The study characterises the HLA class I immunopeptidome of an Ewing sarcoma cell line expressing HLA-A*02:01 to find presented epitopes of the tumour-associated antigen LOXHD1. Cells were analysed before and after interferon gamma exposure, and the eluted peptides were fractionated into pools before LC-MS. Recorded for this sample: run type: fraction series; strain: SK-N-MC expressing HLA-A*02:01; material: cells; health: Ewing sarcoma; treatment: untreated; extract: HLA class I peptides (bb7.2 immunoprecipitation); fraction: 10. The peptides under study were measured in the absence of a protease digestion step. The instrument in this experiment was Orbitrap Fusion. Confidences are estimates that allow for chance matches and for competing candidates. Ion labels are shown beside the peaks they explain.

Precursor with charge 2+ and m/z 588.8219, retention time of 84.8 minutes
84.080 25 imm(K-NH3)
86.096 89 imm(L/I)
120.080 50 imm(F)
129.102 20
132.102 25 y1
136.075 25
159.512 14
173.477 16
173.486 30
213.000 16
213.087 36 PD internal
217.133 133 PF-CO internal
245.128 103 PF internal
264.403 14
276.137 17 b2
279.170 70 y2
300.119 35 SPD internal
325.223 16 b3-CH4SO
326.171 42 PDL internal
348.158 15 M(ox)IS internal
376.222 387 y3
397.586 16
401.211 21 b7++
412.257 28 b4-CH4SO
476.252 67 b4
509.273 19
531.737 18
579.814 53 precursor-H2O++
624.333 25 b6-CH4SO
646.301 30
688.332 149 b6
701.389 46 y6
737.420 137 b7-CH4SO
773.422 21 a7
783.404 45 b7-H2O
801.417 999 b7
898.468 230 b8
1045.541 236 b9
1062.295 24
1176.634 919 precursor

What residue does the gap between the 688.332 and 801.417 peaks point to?
The spacing of 113.085 matches leucine or isoleucine (L/I), whose residue mass is 113.084.

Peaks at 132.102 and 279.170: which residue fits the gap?
It works out to 147.068, which fits phenylalanine (F) (residue mass 147.068).

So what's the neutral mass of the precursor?
The m/z less the proton mass (1.00728), all multiplied by 2, is 1175.629 Da.

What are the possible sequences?
KM(ox)ISPDLPFL
Est. probability: 0.99

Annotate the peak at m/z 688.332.
m/z 688.332: b6, the first 6 residues (KMISPD), charge 1+.